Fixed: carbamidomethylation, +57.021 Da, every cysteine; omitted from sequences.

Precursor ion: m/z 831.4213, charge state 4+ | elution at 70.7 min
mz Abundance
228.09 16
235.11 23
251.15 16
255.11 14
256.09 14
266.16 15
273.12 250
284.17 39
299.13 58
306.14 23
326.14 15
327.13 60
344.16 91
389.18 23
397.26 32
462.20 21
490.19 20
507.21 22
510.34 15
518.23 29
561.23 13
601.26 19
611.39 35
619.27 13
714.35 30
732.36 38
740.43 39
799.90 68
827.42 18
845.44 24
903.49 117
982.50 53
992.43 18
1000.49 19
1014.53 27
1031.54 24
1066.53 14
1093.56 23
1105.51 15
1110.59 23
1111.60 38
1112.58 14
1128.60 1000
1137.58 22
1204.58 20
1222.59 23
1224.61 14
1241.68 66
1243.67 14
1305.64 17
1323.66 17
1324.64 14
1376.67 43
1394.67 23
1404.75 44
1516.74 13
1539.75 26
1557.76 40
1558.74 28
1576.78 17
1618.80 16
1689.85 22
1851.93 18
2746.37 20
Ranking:
  SNAAYATGQLILHSTDSSTYLPQYETILHK - high, 90%
Molecular formula: C148H228N38O49 | Share of listed intensity explained: 71% | Backbone bonds with an ion: 12 of 29 | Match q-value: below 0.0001 | Neutral mass: 3321.656 Da | Residues the ladder does not order: S1-A3, Y5-T19, H29-K30
Peak annotations:
  235.11 internal AY
  251.15 internal LH
  255.11 b3-H2O+
  256.09 b3-NH3+
  266.16 y2-H2O+
  273.12 b3+
  284.17 y2+
  306.14 internal AAY
  326.14 b4-H2O+
  327.13 b4-NH3+
  344.16 b4+
  389.18 internal PQY
  397.26 y3+
  490.19 b5-NH3+
  510.34 y4+
  518.23 internal PQYE
  561.23 b6-NH3+
  611.39 y5+
  619.27 internal PQYET
  732.36 internal PQYETI
  740.43 y6+
  903.49 y7+
  1014.53 y8-NH3+
  1031.54 y8+
  1110.59 y9-H2O+
  1128.60 y9+
  1241.68 y10+
  1323.66 b13-NH3+
  1404.75 y11+

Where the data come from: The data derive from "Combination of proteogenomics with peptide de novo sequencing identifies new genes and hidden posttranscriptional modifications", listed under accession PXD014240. Sample species: Sordaria macrospora. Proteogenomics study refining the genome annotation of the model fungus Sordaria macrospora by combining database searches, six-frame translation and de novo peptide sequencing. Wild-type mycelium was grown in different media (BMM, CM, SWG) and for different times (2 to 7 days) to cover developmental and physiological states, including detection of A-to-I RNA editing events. Experimental condition: strain: R19027 (wild type); genotype: wild type; genome: PRJNA391581; material: mycelium; time: 7 days; medium: BMM liquid medium; method: trypsin digestion, pH 8. Proteins were subjected to digestion with trypsin.